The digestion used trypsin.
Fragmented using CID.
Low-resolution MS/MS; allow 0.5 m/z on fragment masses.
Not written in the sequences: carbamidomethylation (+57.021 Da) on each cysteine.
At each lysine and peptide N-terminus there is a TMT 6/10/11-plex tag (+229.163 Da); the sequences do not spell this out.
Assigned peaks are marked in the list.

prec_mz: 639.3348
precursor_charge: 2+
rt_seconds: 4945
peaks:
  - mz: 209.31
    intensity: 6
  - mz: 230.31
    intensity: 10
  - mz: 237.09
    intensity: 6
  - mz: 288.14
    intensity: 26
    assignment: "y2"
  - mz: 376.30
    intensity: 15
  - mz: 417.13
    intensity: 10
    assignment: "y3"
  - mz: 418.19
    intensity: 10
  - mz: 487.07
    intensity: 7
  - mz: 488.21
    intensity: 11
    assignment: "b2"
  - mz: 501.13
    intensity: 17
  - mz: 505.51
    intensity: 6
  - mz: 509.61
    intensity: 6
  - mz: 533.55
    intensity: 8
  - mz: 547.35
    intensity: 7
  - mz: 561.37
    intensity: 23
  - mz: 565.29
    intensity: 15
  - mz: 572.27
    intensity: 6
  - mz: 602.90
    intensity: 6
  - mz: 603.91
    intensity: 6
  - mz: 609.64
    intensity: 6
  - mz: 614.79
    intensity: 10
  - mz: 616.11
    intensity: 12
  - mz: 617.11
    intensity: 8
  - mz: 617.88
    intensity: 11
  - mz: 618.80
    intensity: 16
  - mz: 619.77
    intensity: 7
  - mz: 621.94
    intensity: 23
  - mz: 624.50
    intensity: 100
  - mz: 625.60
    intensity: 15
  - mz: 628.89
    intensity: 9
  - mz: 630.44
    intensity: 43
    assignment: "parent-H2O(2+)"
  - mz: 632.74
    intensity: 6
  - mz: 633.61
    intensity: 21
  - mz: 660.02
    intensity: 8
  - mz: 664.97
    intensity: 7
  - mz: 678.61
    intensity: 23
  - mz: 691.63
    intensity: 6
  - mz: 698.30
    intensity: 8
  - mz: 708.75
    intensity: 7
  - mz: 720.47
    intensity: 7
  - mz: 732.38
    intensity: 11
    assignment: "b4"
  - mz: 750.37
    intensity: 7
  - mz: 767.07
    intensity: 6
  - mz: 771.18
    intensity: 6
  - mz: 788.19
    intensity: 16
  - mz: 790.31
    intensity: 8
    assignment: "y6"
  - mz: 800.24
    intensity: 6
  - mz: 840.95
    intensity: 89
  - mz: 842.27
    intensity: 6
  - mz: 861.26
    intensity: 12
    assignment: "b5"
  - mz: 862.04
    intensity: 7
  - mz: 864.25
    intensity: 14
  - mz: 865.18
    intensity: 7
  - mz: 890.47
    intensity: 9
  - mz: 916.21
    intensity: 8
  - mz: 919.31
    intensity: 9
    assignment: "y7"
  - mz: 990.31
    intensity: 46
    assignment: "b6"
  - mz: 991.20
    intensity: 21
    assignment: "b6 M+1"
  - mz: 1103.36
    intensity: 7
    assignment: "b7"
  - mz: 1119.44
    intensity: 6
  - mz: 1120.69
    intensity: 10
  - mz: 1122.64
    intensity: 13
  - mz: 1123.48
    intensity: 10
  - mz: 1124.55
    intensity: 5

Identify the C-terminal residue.
R = arginine.

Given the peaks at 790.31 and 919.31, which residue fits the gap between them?
A gap of 129.00 fits glutamate (E), residue mass 129.04.

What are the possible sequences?
EEMLEEIR - secure

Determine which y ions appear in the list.
y2, y3, y6 and y7.

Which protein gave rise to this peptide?
Isoform 4 of Leucine-rich repeat flightless-interacting protein 1 (LRRFIP1, Q32MZ4-4, Homo sapiens), residues 373 to 380 (not unique: other genes encoding it, 5).